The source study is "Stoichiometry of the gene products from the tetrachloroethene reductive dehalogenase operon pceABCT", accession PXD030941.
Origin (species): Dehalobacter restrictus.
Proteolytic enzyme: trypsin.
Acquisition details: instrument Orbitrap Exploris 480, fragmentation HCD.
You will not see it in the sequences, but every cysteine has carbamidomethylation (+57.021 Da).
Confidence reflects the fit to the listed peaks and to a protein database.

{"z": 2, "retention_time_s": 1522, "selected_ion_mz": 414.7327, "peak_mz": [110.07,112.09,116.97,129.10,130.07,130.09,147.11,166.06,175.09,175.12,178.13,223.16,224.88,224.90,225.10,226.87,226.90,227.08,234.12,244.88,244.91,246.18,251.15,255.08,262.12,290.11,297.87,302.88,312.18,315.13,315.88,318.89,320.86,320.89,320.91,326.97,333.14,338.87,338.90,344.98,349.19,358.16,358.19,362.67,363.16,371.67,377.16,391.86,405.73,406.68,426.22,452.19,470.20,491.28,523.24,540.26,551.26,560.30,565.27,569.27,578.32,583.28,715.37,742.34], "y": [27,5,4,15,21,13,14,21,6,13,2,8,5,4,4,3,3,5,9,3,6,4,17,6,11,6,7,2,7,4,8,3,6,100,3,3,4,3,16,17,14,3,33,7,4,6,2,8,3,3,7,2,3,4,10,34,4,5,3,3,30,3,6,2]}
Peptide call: IHSSGTVK
Reliability: firm, 98%
Elemental formula: C35H61N11O12
Calculated monoisotopic mass: 827.4501 Da
Mass error: +0.9 ppm
Explained intensity: 33%
Bonds covered: 5 of 7
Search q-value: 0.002
From protein: DUF342 domain-containing protein (GQ588_11455, A0A857DJT6)
Location: 365-372
Organism: Dehalobacter restrictus
Measured neutral mass: 827.451 Da
Stretches of unproven order: S4-T6
Fragment annotation:
- H immonium, 110.07
- y1-H2O, 129.10
- y1-NH3, 130.09
- y1, 147.11
- a2, 223.16
- y2, 246.18
- b2, 251.15
- int. SSGT, 333.14
- y7-H2O++, 349.19
- y7++, 358.19
- precursor-H2O++, 405.73
- y5, 491.28
- y6-H2O, 560.30
- b6-H2O, 565.27
- y6, 578.32
- b6, 583.28
- y7, 715.37